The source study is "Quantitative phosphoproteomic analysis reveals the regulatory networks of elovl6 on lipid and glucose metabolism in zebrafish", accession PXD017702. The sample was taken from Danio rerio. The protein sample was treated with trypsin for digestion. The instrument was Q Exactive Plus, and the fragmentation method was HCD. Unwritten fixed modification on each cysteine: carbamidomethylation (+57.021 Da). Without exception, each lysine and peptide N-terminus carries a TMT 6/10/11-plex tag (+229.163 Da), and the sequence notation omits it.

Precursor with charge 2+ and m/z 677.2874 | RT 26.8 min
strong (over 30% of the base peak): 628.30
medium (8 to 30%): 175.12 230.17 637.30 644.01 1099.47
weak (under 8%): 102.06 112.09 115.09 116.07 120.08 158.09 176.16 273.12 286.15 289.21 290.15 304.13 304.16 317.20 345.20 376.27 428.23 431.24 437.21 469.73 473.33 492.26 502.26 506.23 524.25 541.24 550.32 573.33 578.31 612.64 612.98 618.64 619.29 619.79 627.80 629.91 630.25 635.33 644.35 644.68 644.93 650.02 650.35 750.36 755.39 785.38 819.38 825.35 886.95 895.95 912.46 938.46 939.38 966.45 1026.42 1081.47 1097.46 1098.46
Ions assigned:
112.09 → imm R-NH3
120.08 → imm F
158.09 → y1-NH3+
175.12 → y1+
230.17 → tag ion
273.12 → y2-NH3+
289.21 → a1+
290.15 → y2+
317.20 → b1+
431.24 → b2+
437.21 → y3+
506.23 → y4-H3PO4+
550.32 → a3+
578.31 → b3+
628.30 → p-H3PO4++
635.33 → b4+
750.36 → b5+
819.38 → b6-H3PO4+
825.35 → y7-H3PO4+
966.45 → b7-H3PO4+
1081.47 → b8-H3PO4+
Ranked matches:
- SNFGDS(ph)FDR	99%
PTMs: phosphorylation on S6
Monoisotopic mass: 1352.5601 Da
Matched intensity: 60%
Bond coverage: 8 of 8
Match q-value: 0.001
From protein: Heterogeneous nuclear ribonucleoprotein M (hnrnpm, F1R2E0)
Residues: 429-437
Organism: Danio rerio
Order taken from the database: none